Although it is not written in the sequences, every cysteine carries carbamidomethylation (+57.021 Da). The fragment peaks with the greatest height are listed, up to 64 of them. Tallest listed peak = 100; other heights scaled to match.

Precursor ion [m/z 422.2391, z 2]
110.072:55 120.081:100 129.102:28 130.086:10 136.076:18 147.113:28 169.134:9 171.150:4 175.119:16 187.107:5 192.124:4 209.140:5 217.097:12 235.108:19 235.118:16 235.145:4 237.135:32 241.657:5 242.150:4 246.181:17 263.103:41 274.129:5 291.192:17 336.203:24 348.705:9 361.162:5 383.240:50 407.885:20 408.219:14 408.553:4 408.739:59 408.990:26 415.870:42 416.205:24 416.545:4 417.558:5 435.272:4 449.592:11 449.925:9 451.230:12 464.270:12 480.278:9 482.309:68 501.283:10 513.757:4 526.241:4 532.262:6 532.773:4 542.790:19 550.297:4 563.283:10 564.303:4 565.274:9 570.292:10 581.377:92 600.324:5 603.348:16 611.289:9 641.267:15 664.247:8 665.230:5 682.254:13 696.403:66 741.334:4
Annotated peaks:
147.11	y1
246.18	y2
383.24	y3
482.31	y4
241.66	y4^2
581.38	y5
291.19	y5^2
696.40	y6
348.71	y6^2
263.10	b2
129.10	y1-H2O
130.09	y1-NH3
235.11	a2
209.14	internal VH-CO
237.14	internal VH
336.20	internal VVH
435.27	internal VVHV
451.23	internal DVVH
110.07	Imm-H
120.08	Imm-F
First choice: FDVVHVK
Confidence: 99%
Chemical formula: C40H62N10O10
Theoretical neutral mass: 842.4650 Da
Cleavages seen: 6 of 6
Observed mass: 842.464 Da
Order taken from the database: none

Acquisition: Sample from Homo sapiens. Dissociation method: HCD.